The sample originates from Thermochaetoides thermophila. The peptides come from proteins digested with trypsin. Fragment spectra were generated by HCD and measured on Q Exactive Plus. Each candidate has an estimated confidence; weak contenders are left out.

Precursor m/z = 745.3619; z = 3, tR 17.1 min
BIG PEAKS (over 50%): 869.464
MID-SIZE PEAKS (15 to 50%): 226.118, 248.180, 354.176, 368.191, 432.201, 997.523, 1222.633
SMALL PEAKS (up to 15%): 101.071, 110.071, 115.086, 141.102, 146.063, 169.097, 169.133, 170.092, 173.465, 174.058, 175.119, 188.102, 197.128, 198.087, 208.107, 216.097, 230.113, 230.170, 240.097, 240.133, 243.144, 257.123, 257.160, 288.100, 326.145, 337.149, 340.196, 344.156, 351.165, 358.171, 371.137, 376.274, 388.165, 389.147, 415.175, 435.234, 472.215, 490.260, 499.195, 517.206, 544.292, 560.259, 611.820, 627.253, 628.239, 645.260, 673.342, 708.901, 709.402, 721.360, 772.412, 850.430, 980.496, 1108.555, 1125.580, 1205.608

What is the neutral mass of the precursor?
Neutral mass: 2233.064 Da; formula: (m/z − 1.00728) × 3.

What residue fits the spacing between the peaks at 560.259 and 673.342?
Gap: 113.083 | Match: leucine or isoleucine (L/I) | Residue mass: 113.084

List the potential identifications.
- [+42.0106]-MNTQQPAAQPQQPVIQPC[+57.0215]R	99%

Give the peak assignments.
{"101.071": "Imm-Q", "141.102": "int PA-CO", "146.063": "a1", "169.097": "int PA", "169.133": "int PV-CO", "174.058": "b1", "175.119": "y1", "188.102": "int NT-CO", "197.128": "int PV", "198.087": "int NT-H2O", "216.097": "int NT", "226.118": "int QP", "230.113": "int TQ", "240.133": "int PAA", "257.123": "int QQ", "288.100": "b2", "326.145": "int NTQ-H2O", "344.156": "int NTQ", "354.176": "int QQP", "358.171": "int TQQ", "368.191": "int QPAA", "371.137": "b3-H2O", "389.147": "b3", "415.175": "y3-NH3", "432.201": "y3", "435.234": "y7^2", "472.215": "int NTQQ", "499.195": "b4-H2O", "517.206": "b4", "560.259": "y4", "611.820": "y10^2", "627.253": "b5-H2O", "628.239": "b5-NH3", "645.260": "b5", "673.342": "y5", "772.412": "y6", "869.464": "y7", "980.496": "y8-NH3", "997.523": "y8", "1108.555": "y9-NH3", "1125.580": "y9", "1205.608": "y10-NH3", "1222.633": "y10"}

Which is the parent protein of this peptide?
Calcium/calmodulin dependent protein kinase-like protein (CTHT_0016150, G0S266, Chaetomium thermophilum), residues 1 to 19.

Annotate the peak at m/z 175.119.
The ion observed at m/z 175.119 is y1. It represents the last residue (R), charge 1+.

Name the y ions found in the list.
y1, y3, y4, y5, y6, y7, y8, y9 and y10.

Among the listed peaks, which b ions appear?
b1, b2, b3, b4 and b5.